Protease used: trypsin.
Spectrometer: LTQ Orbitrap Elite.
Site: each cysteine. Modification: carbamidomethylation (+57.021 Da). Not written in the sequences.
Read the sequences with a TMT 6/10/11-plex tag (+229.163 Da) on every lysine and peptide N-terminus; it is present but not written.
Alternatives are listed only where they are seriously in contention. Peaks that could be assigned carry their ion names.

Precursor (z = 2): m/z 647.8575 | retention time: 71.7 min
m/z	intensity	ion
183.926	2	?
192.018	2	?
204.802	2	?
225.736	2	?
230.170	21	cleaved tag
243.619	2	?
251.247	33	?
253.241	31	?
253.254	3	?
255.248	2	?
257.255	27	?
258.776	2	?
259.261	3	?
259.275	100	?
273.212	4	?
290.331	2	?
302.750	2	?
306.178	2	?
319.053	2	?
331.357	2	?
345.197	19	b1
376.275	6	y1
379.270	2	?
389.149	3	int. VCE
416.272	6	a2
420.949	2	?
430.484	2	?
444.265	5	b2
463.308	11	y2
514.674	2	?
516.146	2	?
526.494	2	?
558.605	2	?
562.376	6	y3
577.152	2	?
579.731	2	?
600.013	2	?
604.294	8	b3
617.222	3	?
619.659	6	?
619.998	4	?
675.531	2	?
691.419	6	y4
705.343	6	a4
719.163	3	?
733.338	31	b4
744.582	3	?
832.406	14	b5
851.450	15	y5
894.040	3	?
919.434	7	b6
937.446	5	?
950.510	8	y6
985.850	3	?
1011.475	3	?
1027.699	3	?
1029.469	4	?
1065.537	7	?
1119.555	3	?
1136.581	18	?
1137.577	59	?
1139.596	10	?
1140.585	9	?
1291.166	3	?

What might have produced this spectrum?
DVCEVSK
How sure: 99%
Runners-up: none found

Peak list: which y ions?
y1, y2, y3, y4, y5 and y6.